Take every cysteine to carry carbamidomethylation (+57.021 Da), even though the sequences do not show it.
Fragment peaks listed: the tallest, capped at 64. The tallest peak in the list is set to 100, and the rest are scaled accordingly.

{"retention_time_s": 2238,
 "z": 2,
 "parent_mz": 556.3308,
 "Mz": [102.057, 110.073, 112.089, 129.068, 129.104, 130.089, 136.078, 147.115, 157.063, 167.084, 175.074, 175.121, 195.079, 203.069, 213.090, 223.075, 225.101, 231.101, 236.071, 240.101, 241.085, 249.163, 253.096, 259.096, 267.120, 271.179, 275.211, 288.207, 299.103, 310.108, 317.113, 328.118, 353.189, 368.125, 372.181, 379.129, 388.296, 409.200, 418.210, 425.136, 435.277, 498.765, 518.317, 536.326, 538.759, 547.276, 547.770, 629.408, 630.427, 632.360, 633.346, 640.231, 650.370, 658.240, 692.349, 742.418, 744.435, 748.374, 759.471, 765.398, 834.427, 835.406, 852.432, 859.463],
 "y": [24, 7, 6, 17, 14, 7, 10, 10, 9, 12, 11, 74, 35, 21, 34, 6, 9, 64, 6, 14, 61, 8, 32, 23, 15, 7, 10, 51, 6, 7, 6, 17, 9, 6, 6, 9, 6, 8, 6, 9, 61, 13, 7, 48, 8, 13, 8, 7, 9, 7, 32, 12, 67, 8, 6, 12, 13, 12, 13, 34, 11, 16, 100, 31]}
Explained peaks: y1 +K at 147.115, y2 +K at 275.211, y3 +I at 388.296, y5 +EI at 630.427, y6 +E at 759.471, b2 +(pyro)-EQ at 240.101, b3 +L at 353.189, y1-H2O at 129.104, y1-NH3 at 130.089, b2-NH3 at 223.075, imm(E) at 102.057
Candidate peptides:
* (pyro)-EQLEEIIKK	35%
Measured neutral mass: 1110.647 Da

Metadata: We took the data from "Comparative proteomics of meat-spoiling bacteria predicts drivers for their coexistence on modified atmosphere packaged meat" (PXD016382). The sample: material: bacterial cells; medium: meat simulation medium; time: exponential growth phase. Peptides were generated by digestion with trypsin. Run on Q Exactive HF-X, fragmented with HCD.